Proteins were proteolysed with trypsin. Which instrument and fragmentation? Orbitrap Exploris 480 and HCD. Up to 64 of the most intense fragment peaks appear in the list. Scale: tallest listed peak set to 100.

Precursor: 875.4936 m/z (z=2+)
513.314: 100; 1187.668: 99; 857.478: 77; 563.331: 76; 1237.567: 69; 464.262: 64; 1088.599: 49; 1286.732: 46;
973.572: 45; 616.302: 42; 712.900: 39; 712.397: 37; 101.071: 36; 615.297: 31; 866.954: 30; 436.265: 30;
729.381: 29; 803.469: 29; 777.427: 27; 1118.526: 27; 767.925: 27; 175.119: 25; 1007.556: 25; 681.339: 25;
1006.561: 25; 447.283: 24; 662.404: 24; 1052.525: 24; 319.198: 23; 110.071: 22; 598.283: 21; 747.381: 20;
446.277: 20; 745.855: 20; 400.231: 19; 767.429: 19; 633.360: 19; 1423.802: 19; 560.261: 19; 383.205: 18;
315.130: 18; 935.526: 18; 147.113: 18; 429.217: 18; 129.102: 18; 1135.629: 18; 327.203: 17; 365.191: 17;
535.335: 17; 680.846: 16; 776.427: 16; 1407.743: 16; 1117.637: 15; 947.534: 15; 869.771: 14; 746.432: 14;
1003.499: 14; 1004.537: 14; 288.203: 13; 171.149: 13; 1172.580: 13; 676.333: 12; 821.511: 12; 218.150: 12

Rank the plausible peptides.
  VVQHVVDGLGLTNVTAK (0.90)

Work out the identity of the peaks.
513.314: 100 n/a; 1187.668: 99 y12; 857.478: 77 n/a; 563.331: 76 b5; 1237.567: 69 n/a; 464.262: 64 b4; 1088.599: 49 y11; 1286.732: 46 y13;
973.572: 45 y10; 616.302: 42 n/a; 712.900: 39 y14++ 13C; 712.397: 37 y14++; 101.071: 36 imm Q; 615.297: 31 n/a; 866.954: 30 n/a; 436.265: 30 a4;
729.381: 29 n/a; 803.469: 29 y8; 777.427: 27 b7; 1118.526: 27 n/a; 767.925: 27 y15-NH3++; 175.119: 25 n/a; 1007.556: 25 n/a; 681.339: 25 n/a;
1006.561: 25 n/a; 447.283: 24 n/a; 662.404: 24 b6; 1052.525: 24 n/a; 319.198: 23 y3; 110.071: 22 imm H; 598.283: 21 n/a; 747.381: 20 n/a;
446.277: 20 n/a; 745.855: 20 n/a; 400.231: 19 n/a; 767.429: 19 y15-H2O++; 633.360: 19 y6; 1423.802: 19 y14; 560.261: 19 n/a; 383.205: 18 n/a;
315.130: 18 n/a; 935.526: 18 n/a; 147.113: 18 y1; 429.217: 18 n/a; 129.102: 18 y1-H2O; 1135.629: 18 n/a; 327.203: 17 b3; 365.191: 17 internal VQH;
535.335: 17 a5; 680.846: 16 n/a; 776.427: 16 y15++; 1407.743: 16 n/a; 1117.637: 15 b11; 947.534: 15 b9; 869.771: 14 n/a; 746.432: 14 y7;
1003.499: 14 n/a; 1004.537: 14 n/a; 288.203: 13 n/a; 171.149: 13 a2; 1172.580: 13 n/a; 676.333: 12 n/a; 821.511: 12 n/a; 218.150: 12 y2

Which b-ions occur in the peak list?
b3, b4, b5, b6, b7, b9 and b11.

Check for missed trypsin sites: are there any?
Missed sites: 0.